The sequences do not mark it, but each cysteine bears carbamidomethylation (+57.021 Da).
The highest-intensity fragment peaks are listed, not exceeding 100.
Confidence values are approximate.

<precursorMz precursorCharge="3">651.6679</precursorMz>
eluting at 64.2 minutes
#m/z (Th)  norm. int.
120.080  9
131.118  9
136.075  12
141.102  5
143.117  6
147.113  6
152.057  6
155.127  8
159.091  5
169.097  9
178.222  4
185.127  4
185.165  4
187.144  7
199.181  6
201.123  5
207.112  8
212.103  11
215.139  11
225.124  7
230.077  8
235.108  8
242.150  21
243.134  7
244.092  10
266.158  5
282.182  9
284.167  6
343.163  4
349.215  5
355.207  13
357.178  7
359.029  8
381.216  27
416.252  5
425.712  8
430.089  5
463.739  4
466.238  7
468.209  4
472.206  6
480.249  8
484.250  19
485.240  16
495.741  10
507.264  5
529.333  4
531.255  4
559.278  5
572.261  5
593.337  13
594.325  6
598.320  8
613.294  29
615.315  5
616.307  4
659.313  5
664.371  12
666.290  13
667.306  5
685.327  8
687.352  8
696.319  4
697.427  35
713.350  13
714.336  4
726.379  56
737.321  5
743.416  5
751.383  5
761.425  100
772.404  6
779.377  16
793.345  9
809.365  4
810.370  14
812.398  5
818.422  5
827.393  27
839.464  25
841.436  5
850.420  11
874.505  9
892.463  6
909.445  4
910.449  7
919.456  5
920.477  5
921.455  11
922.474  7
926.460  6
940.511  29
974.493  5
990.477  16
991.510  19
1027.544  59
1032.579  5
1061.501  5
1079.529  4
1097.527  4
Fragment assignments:
- 155.127: y1
- 225.124: b2-NH3
- 242.150: b2
- 266.158: y2-H2O
- 284.167: y2
- 343.163: internal-LDN
- 355.207: y3
- 357.178: internal-NEL
- 466.238: y4-H2O
- 468.209: b4-NH3
- 472.206: internal-NELD
- 484.250: y4
- 485.240: b4
- 598.320: b5
- 613.294: y5
- 696.319: b6-NH3
- 713.350: b6
- 726.379: y6
- 810.370: b7-NH3
- 827.393: b7
- 839.464: y7
- 926.460: b8
- 940.511: y8
- 1027.544: y9
Best match: LQNELDNVSTLLEEAEK[+8.0142]
P(correct): 99%
PTMs: a heavy SILAC label on K17
Share of listed intensity explained: 37%
Backbone bonds with an ion: 14 of 16
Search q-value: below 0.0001
Neutral mass: 1951.982 Da

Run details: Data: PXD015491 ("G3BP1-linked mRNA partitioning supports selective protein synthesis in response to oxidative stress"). Organism(s): Homo sapiens. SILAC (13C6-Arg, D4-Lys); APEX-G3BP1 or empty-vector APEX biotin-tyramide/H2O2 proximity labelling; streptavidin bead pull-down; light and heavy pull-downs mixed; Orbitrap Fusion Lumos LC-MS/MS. Conditions of this sample: strain: PC-3; material: cells; extract: streptavidin pull-down of APEX-biotinylated proteins; silac mix: light empty-vector APEX control and heavy APEX-G3BP1. Digest: trypsin. Acquisition details: instrument Orbitrap Fusion Lumos, fragmentation HCD.